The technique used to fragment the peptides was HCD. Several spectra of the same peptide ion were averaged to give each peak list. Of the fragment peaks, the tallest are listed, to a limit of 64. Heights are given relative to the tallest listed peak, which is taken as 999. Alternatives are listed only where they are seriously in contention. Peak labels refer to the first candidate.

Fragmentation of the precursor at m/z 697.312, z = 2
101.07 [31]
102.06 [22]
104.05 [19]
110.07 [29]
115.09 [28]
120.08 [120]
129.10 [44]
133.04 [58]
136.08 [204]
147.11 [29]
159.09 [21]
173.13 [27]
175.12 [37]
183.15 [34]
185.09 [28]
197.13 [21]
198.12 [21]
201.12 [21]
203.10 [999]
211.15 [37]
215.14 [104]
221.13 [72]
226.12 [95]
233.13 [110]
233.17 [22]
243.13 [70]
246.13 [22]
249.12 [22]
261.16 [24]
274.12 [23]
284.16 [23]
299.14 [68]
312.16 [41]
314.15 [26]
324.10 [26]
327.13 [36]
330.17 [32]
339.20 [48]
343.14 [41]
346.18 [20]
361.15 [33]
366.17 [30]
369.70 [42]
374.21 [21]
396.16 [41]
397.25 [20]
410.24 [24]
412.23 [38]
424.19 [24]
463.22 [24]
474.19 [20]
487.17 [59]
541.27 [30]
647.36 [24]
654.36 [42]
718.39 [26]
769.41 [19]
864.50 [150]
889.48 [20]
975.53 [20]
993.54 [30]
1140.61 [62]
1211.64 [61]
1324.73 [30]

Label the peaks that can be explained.
y2+ +PS	203.10
y3+ +Y	366.17
y4+ +P	463.22
b2+ +YY	327.13
b3+ +C(+57.02)	487.17
y2-H2O+	185.09
a2+	299.14
internal LS-CO	173.13
internal LP-CO	183.15
internal LS	201.12
internal LP	211.15
internal C(+57.02)L-CO	246.13
internal C(+57.02)L	274.12
internal YC(+57.02)	324.10
internal C(+57.02)LS-H2O	343.14
internal C(+57.02)LS	361.15
internal LPY	374.21
Imm-M	104.05
Imm-C(cam)	133.04
Imm-Y	136.08

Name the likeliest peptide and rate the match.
{"YYC(+57.02)LSMLPYPS": "99%"}

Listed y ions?
y2, y3 and y4.

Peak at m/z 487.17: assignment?
The peak at m/z 487.17 is the ion b3+, which here means the first 3 residues (YYC), charge 1+.

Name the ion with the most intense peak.
The signal at m/z 203.10 is annotated y2+: the last 2 residues (PS), charge 1+.

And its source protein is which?
Leucine--tRNA ligase (leuS, P07813), residues 35 to 45.